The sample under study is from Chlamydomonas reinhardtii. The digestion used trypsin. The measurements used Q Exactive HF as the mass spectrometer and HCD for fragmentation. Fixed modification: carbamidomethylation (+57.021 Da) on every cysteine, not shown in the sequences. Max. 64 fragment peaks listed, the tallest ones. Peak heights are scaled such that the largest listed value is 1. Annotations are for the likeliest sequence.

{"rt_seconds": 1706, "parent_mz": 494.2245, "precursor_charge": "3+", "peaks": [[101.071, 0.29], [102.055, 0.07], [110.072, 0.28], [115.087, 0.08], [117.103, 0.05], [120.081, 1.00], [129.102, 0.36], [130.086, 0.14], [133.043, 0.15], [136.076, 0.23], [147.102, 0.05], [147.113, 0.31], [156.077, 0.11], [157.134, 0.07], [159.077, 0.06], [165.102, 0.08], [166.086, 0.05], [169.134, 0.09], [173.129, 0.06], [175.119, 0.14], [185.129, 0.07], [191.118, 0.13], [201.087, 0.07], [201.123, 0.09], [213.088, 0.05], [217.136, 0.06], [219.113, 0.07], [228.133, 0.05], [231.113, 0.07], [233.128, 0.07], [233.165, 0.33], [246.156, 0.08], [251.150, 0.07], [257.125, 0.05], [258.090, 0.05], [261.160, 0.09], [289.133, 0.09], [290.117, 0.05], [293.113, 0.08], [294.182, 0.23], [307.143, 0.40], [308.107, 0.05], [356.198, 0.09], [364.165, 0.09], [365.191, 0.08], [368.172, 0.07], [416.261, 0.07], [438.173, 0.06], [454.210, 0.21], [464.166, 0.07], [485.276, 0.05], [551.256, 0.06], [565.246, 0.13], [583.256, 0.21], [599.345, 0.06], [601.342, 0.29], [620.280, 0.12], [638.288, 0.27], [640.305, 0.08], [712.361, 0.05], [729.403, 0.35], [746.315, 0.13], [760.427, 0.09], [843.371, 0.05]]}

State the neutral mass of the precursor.
M = (m/z − 1.00728) × 3 = 1479.652 Da.

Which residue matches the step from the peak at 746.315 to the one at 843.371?
The gap comes to 97.056. The residue that fits is proline (P), residue mass 97.053.

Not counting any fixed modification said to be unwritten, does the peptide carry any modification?
No modifications to list.

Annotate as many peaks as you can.
147.113 → y1 +K
307.143 → y2 +C
454.210 → y3 +F
583.256 → y4 +E
746.315 → y5 +Y
843.371 → y6 +P
228.133 → b2 +LN
365.191 → b3 +H
551.256 → b5 +AD
638.288 → b6 +S
368.172 → b7(2+) +P
129.102 → y1-H2O
130.086 → y1-NH3
289.133 → y2-H2O
290.117 → y2-NH3
565.246 → y4-H2O
620.280 → b6-H2O
293.113 → int YE
308.107 → int FC
438.173 → int NHAD
102.055 → Imm-E
110.072 → Imm-H
120.081 → Imm-F
133.043 → Imm-C(cam)
136.076 → Imm-Y

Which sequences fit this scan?
LNHADSPYEFCK (99%)

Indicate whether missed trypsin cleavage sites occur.
The peptide contains none.